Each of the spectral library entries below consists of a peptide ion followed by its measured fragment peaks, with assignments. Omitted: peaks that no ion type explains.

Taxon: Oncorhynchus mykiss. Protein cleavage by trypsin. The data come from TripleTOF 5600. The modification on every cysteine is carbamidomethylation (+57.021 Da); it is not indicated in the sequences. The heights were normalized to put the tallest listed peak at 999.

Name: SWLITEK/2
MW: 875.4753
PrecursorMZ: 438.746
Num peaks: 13
246.125 432 a2
258.149 65 y2-H2O
274.119 327 b2
276.161 48 y2
377.203 235 y3
387.201 70 b3
395.221 22 y6(2+)
457.265 30 internal-LITE
472.271 26 y4-H2O
490.288 226 y4
585.363 21 y5-H2O
603.371 999 y5
789.451 48 y6
Conf.: almost certain

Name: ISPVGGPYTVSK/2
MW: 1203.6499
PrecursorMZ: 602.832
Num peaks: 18
201.121 60 b2
234.140 46 y2
254.148 39 internal-PVG
280.170 31 b3-H2O
311.168 26 internal-PVGG
397.243 20 b4
434.258 59 y4
454.266 20 b5
546.286 102 y11(2+)
694.377 86 y6
751.397 113 y7
771.397 17 b8
790.400 59 y8-H2O
808.418 999 y8
907.484 316 y9
986.518 16 y10-H2O
1004.541 976 y10
1091.567 65 y11
Conf.: almost certain

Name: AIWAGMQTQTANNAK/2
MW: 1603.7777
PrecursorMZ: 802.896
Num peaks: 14
218.153 116 y2
315.144 175 internal-WAG
332.197 175 y3
371.206 699 b3
442.238 217 b4
446.235 272 y4
517.274 349 y5
618.321 291 y6
746.369 233 y7
1106.526 295 y10
1145.525 175 y11-H2O
1163.543 999 y11
1234.592 408 y12
1420.687 175 y13
Conf.: almost certain

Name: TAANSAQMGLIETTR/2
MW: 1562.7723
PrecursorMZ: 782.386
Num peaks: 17
226.120 317 b3-H2O
377.211 106 y3
506.254 260 y4
619.338 524 y5
644.300 156 b7
660.824 208 y12(2+)
732.422 262 y6
789.439 944 y7
920.492 631 y8
1030.523 104 y9-H2O
1031.537 260 y9-NH3
1048.540 916 y9
1119.589 999 y10
1206.617 311 y11
1303.633 156 y12-NH3
1320.667 265 y12
1391.710 156 y13
Conf.: highly likely

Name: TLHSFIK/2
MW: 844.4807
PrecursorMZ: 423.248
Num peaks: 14
215.140 165 b2
316.180 357 y5(2+)
338.181 203 internal-LHS
352.204 267 b3
372.171 233 internal-HSF
407.264 102 y3
439.236 102 b4
485.249 236 internal-LHSF
494.294 492 y4
568.286 236 b5-H2O
586.308 140 b5
613.343 102 y5-H2O
631.359 999 y5
744.443 67 y6
Conf.: highly likely